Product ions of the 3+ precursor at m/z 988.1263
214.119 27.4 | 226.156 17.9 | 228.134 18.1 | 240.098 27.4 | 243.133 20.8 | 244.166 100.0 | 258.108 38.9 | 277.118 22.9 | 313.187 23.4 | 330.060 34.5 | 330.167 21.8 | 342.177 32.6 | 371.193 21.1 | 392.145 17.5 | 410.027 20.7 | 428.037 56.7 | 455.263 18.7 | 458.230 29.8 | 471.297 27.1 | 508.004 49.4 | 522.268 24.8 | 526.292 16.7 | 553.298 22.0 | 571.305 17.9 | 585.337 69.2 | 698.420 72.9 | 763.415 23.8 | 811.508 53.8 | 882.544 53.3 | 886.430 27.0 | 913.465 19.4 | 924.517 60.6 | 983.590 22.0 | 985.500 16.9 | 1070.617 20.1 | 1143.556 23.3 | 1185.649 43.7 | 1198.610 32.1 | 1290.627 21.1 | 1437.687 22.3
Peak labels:
913.465,y8+
1143.556,y10+
1290.627,y11+
1437.687,y12+
First choice: DLNDFATVNATYEAFFTEHNATFPAR [60%]

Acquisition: Protease for the digest: trypsin.